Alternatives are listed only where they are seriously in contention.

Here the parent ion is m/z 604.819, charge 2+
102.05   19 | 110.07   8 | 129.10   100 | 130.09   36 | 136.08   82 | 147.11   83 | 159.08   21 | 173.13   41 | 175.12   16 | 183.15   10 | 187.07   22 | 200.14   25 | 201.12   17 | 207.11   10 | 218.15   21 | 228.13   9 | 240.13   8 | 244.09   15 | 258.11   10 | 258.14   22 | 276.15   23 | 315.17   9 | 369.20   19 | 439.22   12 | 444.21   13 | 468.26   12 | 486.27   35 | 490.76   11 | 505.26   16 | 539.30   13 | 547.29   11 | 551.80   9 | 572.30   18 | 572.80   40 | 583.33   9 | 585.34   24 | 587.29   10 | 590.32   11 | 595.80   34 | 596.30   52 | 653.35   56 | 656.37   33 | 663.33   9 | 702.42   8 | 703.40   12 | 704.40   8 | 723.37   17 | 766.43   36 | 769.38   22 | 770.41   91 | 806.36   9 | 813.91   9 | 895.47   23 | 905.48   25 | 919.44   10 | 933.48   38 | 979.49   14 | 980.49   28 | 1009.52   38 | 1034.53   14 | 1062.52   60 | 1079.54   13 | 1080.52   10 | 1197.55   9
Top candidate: RLTDVANYEK 0.99
Mods: none
Calculated mass: 1207.6197 Da
Intensity explained: 50%
Residues the ladder does not order: R1-D4
Interpreted peaks:
102.05 imm E
129.10 y1-H2O
130.09 y1-NH3
136.08 imm Y
147.11 y1
258.14 y2-H2O
276.15 y2
439.22 y3
486.27 b4
585.34 b5
596.30 precursor-NH3++
656.37 b6
723.37 y6
770.41 b7
905.48 a8
933.48 b8
1034.53 a9
1062.52 b9
Another precursor seems to contribute: SLNEINAVGHR (2+, m/z 605.32): y1 175.12, b2 201.12, b3 315.17, y3 369.20, b4 444.21, y4 468.26, y5 539.30, y6 653.35, y7 766.43, y8 895.47, y9 1009.52

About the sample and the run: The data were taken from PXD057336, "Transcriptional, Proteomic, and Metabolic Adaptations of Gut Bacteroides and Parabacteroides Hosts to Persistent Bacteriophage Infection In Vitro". The digesting enzyme was trypsin. MS/MS on Orbitrap Exploris 480, fragmentation by HCD.